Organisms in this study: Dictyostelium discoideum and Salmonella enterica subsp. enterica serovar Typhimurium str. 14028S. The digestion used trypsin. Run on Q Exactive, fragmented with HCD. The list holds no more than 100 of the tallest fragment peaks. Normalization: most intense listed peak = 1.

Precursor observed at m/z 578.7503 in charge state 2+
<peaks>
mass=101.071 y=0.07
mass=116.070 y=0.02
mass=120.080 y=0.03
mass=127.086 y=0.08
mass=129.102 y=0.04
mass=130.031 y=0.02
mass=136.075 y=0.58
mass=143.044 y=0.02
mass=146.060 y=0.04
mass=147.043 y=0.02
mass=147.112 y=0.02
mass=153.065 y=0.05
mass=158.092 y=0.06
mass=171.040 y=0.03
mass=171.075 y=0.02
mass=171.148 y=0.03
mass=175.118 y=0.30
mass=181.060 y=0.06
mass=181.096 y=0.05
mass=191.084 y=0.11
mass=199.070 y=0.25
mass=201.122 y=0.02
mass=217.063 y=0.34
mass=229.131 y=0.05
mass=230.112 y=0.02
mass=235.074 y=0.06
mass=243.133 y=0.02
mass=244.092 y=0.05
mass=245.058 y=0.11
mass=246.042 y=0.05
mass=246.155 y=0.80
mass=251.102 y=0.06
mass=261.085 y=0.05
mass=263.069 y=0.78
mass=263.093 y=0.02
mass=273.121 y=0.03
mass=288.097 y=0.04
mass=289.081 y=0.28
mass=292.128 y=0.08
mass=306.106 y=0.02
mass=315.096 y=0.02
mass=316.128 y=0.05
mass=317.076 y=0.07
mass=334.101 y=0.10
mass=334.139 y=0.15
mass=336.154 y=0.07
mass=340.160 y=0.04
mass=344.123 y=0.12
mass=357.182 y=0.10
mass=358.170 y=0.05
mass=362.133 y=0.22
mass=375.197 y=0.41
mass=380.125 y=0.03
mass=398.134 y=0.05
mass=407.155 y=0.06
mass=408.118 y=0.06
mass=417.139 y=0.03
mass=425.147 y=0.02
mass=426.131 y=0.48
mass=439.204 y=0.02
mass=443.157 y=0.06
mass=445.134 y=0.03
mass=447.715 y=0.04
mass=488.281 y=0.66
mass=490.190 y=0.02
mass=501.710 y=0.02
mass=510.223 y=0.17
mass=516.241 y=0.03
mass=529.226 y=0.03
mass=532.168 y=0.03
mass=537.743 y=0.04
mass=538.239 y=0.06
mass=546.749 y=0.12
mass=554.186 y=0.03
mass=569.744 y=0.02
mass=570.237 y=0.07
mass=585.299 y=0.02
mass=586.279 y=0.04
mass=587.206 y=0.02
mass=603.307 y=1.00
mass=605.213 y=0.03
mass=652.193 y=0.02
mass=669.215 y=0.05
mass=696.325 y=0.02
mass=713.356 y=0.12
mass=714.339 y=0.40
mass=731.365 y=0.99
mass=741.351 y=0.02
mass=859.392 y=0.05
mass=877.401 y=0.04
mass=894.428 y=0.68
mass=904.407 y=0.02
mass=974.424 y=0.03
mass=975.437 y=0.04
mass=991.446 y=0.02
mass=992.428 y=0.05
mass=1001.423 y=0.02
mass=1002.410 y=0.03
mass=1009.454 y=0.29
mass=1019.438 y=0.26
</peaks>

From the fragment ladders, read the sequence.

The neutral mass calculated from the precursor m/z 578.7503 and charge 2+ is 1155.486 Da.

The y ladder begins at 19.018 (water plus a proton) and is read from the C-terminus:
y1 175.118: +156.100 = R
y2 246.155: +71.037 = A
y3 375.197: +129.042 = E
y4 488.281: +113.084 = L/I
y5 603.307: +115.026 = D
y6 731.365: +128.058 = Q
y7 894.428: +163.063 = Y
y8 1009.454: +115.026 = D
From the final y ion to the full peptide (MH+): 147.04 = M(+15.99)

b series read N-terminus first; origin at a proton (1.007):
b2 263.069: +262.062 = a gap consistent with D + M(+15.99), or M + M
b3 426.131: +163.062 = Y
b4 554.186: +128.055 = Q
b5 669.215: +115.029 = D

With a calculated mass of 1155.487 Da, M(ox)DYQDIEAR is the matched peptide. Caveat: nothing in these steps tells L from I.

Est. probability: 99%
Fragment annotation: 175.12 [y_1]; 246.16 [y_2]; 375.20 [y_3]; 488.28 [y_4]; 603.31 [y_5]; 731.37 [y_6]; 894.43 [y_7]; 447.72 [y_7^2+]; 1009.45 [y_8]; 263.07 [b_2]; 426.13 [b_3]; 554.19 [b_4]; 669.22 [b_5]; 158.09 [y_1-17]; 229.13 [y_2-17]; 357.18 [y_3-18]; 358.17 [y_3-17]; 585.30 [y_5-18]; 586.28 [y_5-17]; 713.36 [y_6-18]; 714.34 [y_6-17]; 877.40 [y_7-17]; 439.20 [y_7-17^2+]; 991.45 [y_8-18]; 992.43 [y_8-17]; 199.07 [b_2-64]; 245.06 [b_2-18]; 362.13 [b_3-64]; 408.12 [b_3-18]; 490.19 [b_4-64]; 605.21 [b_5-64]; 652.19 [b_5-17]; 235.07 [a_2]; 398.13 [a_3]; 546.75 [prec-64^2+]; 569.74 [prec-18^2+]; 570.24 [prec-17^2+]; 243.13 [internal-IE]; 244.09 [internal-QD]; 292.13 [internal-YQ]; 407.16 [internal-DYQ]; 101.07 [imm. Q]; 136.08 [imm. Y]